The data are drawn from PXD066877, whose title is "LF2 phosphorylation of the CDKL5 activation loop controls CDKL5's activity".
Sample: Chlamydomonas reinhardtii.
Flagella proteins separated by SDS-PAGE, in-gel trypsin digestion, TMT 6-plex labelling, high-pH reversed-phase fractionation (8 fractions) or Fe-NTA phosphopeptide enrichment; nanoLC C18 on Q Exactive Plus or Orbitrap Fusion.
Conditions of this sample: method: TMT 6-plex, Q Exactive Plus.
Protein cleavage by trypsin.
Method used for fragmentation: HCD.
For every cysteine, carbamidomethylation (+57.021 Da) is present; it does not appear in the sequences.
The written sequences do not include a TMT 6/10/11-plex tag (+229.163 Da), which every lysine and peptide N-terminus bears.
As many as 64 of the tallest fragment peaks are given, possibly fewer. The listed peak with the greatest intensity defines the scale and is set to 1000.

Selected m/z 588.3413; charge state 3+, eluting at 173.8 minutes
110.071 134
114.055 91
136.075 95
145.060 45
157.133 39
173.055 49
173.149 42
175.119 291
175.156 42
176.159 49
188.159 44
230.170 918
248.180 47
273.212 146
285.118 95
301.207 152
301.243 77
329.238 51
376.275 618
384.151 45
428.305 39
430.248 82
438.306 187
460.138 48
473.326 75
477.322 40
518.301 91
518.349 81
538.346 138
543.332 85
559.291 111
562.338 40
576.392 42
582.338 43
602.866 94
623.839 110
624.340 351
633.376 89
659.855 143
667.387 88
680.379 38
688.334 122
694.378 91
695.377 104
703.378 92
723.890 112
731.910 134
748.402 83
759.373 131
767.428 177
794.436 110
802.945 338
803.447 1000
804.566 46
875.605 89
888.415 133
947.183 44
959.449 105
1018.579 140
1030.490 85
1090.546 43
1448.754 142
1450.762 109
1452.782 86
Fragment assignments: 376.275 [y1] | 804.566 [y3] | 875.605 [y4] | 438.306 [y4^2] | 538.346 [y6^2] | 602.866 [y7^2] | 667.387 [y8^2] | 731.910 [y9^2] | 301.207 [b1] | 430.248 [b2] | 559.291 [b3] | 688.334 [b4] | 759.373 [b5] | 888.415 [b6] | 959.449 [b7] | 1030.490 [b8] | 694.378 [b9^2] | 273.212 [a1] | 582.338 [precursor-H2O^3] | 230.170 [tag ion]
Ranking:
1. AEEEAEAAKK [confident, 99%]
Modifications: only the fixed ones | Elemental formula: C68[13C]12H134N15[15N]3O25 | Precursor mass error: -3.4 ppm | Share of listed intensity explained: 41% | Bond coverage: 9 of 9 | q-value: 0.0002 | From protein: Uncharacterized protein (CHLRE_11g482001v5, A0A2K3D8S7) | Residues: 99-108 | Taxon: Chlamydomonas reinhardtii | Observed mass: 1762.002 Da